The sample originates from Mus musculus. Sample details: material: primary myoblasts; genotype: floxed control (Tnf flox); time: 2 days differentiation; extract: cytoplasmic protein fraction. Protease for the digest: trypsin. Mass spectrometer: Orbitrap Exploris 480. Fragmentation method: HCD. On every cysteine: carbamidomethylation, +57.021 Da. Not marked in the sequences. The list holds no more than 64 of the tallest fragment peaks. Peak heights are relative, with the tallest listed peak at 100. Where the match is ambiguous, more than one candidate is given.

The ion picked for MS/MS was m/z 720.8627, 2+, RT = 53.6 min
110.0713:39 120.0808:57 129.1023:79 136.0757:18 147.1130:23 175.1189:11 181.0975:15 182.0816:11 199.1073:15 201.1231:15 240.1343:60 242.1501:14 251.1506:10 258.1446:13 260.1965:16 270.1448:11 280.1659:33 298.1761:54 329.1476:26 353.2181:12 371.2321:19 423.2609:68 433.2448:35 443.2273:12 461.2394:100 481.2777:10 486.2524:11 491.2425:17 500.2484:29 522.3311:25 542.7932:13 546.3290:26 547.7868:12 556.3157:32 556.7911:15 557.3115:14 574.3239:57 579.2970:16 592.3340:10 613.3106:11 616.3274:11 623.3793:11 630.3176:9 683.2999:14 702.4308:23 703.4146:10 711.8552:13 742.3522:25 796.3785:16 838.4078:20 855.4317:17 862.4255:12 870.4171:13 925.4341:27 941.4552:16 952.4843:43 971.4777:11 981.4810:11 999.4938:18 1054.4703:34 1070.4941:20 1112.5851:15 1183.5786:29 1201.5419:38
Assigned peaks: 110.0713 [imm(H)], 120.0808 [imm(F)], 136.0757 [imm(Y)], 182.0816 [y1], 240.1343 [b2-H2O], 258.1446 [b2], 329.1476 [y2], 353.2181 [b3-H2O], 371.2321 [b3], 491.2425 [b8-H2O++], 500.2484 [b8++], 547.7868 [b9-H2O++], 556.7911 [b9++], 579.2970 [y4], 630.3176 [b10++], 711.8552 [precursor-H2O++], 862.4255 [b7], 870.4171 [y6], 941.4552 [y7], 981.4810 [b8-H2O], 999.4938 [b8], 1070.4941 [y8], 1112.5851 [b9], 1183.5786 [y9]
What it could be: {"EKLEAYQHLFY": "99%"}
Mods: none | Chemical formula: C69H97N15O19 | Calculated monoisotopic mass: 1439.7085 Da | Explained intensity: 33% | Cleavages seen: 8 of 10 | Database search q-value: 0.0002 | Protein: Ras GTPase-activating-like protein IQGAP1 (Iqgap1, Q9JKF1) | Cleavage: one end was not made by the enzyme | Stretches of unproven order: E1-K2, Y6-Q7